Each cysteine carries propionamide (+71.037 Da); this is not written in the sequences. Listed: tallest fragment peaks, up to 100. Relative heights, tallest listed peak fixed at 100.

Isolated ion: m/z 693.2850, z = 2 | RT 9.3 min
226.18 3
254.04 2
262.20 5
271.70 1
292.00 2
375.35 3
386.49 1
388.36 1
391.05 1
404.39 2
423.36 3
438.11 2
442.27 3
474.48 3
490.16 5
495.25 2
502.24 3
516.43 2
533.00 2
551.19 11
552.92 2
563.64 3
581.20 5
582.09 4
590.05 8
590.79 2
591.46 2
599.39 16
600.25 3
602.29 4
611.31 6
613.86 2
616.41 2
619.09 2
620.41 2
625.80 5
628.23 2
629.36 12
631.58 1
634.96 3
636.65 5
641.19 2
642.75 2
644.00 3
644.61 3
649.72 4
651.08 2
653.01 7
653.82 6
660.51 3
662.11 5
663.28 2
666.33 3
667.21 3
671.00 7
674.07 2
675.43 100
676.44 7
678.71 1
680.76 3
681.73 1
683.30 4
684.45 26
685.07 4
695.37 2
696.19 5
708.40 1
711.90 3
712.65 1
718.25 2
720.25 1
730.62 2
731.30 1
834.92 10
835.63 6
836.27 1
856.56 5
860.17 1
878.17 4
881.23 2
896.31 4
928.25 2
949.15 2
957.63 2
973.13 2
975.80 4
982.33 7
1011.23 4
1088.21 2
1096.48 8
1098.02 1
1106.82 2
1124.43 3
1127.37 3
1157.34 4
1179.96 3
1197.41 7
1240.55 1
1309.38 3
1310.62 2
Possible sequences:
1. STTNM(+15.99)SEEDIDK	firm
Molecular formula: C53H88N14O27S
Calculated monoisotopic mass: 1384.5664 Da
Cleavages seen: 6 of 11
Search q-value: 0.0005
Protein: Chaperone protein DnaK (dnaK, A0A4P9CEY8)
Residues: 476-487
Taxon: Eubacterium maltosivorans
Interpreted peaks:
mz,ion
490.16,y4
551.19,b5
590.05,y10-18^2
599.39,y10^2
602.29,y5-17
684.45,p-18^2
896.31,b8
982.33,y8
1011.23,b9
1124.43,b10
1197.41,y10

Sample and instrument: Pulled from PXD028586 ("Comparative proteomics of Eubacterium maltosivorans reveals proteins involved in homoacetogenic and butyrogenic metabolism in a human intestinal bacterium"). The biological material was derived from Eubacterium maltosivorans. Conditions of this sample: material: cells; time: late exponential phase. Enzymatic digestion was performed using trypsin. Acquired on LTQ Orbitrap with CID. Expect fragment mass errors of up to 0.5 m/z.